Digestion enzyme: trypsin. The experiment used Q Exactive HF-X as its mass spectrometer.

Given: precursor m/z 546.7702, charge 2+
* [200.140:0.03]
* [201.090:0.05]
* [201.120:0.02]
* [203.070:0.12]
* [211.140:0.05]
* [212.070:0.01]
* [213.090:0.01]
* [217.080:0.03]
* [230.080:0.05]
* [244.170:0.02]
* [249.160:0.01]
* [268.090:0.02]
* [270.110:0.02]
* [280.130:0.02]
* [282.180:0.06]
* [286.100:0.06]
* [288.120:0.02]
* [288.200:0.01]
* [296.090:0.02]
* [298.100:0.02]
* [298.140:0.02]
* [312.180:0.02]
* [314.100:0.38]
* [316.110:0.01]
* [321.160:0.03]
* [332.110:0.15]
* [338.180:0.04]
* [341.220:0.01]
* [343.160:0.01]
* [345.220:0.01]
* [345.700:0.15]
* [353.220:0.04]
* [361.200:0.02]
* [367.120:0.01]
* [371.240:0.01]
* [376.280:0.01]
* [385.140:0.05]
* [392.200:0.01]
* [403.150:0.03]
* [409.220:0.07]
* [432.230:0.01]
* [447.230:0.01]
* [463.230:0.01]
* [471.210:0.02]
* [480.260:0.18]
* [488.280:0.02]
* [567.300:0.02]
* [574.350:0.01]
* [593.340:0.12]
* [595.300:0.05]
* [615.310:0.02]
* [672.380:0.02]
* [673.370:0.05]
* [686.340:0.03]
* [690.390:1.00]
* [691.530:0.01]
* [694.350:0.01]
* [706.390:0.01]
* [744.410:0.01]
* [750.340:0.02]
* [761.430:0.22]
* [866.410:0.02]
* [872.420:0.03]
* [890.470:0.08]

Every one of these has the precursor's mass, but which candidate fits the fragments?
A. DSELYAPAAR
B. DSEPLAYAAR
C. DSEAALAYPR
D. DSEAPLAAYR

D, i.e. DSEAPLAAYR.

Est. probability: 0.99
Fragment ions: b2 (203.070), int SE (217.080), int SEA-H2O (270.110), int EAP-H2O (280.130), int APL (282.180), int SEA (288.120), int EAP (298.140), b3-H2O (314.100), y2-NH3 (321.160), b3 (332.110), y2 (338.180), y6++ (345.700), int APLA (353.220), b4-H2O (385.140), y3-NH3 (392.200), b4 (403.150), y3 (409.220), y4-NH3 (463.230), y4 (480.260), y5 (593.340), y6-NH3 (673.370), y6 (690.390), y7-NH3 (744.410), y7 (761.430), y8 (890.470)